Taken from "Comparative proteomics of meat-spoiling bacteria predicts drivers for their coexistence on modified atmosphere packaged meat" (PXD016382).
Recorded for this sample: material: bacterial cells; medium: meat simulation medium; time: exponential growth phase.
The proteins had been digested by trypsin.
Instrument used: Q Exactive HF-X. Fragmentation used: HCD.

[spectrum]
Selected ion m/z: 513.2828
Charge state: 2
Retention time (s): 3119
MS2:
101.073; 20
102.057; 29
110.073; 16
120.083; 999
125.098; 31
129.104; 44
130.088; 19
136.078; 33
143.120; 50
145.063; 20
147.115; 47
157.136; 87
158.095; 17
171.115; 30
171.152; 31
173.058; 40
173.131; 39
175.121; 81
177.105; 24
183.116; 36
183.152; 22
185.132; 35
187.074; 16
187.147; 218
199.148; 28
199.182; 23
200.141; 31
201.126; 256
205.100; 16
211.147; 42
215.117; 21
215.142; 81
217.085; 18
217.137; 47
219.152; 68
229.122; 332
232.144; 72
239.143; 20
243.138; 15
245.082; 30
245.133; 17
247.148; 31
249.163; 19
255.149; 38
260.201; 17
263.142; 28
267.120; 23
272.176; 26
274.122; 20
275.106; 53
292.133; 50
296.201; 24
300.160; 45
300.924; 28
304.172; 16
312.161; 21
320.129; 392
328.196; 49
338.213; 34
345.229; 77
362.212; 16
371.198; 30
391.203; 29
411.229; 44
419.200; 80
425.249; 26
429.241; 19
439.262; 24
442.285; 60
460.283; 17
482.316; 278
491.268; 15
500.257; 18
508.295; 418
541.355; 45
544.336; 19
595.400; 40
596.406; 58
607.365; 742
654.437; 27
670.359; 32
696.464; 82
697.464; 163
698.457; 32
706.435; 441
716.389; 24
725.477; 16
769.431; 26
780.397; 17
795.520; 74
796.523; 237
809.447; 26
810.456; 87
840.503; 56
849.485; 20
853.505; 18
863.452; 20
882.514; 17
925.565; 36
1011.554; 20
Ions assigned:
- 175.121: y(1) +R
- 232.144: y(2) +G
- 345.229: y(3) +I
- 508.295: y(4) +Y
- 607.365: y(5) +V
- 706.435: y(6) +V
- 853.505: y(7) +F
- 173.058: b(2) +DG
- 320.129: b(3) +F
- 419.200: b(4) +V
- 158.095: y(1)-17
- 215.117: y(2)-17
- 491.268: y(4)-17
- 500.257: b(5)-18
- 145.063: a(2)
- 292.133: a(3)
- 391.203: a(4)
- 143.120: internal IG-28
- 171.115: internal IG
- 171.152: internal VV-28
- 177.105: internal GF-28
- 199.148: internal VV
- 205.100: internal GF
- 219.152: internal FV-28
- 247.148: internal FV
- 263.142: internal VY
- 304.172: internal GFV
- 362.212: internal VVY
- 120.083: imm(F)
- 136.078: imm(Y)
Peptide call: DGFVVYIGR
ID confidence: confident
Chemical formula: C48H72N12O13 | Calculated monoisotopic mass: 1024.5342 Da | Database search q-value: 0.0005